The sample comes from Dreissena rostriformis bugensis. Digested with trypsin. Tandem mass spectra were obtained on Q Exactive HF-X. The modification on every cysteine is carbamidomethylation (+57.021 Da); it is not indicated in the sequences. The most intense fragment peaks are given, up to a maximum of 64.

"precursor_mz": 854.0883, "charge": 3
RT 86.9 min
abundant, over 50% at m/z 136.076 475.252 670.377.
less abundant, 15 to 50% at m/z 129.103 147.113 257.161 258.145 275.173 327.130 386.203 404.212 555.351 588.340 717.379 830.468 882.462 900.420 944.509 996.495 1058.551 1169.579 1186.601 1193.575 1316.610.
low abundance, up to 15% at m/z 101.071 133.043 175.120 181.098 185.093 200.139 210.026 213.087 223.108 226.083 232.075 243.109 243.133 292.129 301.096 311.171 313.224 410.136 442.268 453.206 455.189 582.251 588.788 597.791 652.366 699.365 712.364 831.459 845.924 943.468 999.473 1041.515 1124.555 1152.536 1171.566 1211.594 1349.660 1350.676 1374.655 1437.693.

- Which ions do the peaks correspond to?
  b6 = 670.377, y4 = 475.252, immonium Y = 136.076, y6 = 717.379, y5 = 588.340, y1-H2O = 129.103, y9 = 1058.551, y8 = 944.509, b5 = 555.351, b8 = 882.462, y2 = 275.173, y3-H2O = 386.203, y2-NH3 = 258.145, y7 = 830.468, y1 = 147.113, internal-PDN = 327.130, y10-NH3 = 1169.579, b9 = 996.495, b11-H2O = 1193.575, y3 = 404.212, y2-H2O = 257.161, y10 = 1186.601, b4 = 442.268, y9-NH3 = 1041.515, b11 = 1211.594, internal-PDNQ = 455.189, immonium Q = 101.071, internal-NQ = 243.109, b10 = 1124.555, b12 = 1374.655, internal-LE = 243.133, b11-NH3++ = 597.791, internal-YQ = 292.129, internal-DP-CO = 185.093, y11 = 1349.660, y6-H2O = 699.365, b3 = 313.224, internal-DP = 213.087, b2 = 200.139, b6-H2O = 652.366

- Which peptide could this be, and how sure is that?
  KALELDPDNQSYQNNLEIAEQK
Match confidence: 99%

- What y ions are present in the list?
  y1, y2, y3, y4, y5, y6, y7, y8, y9, y10 and y11.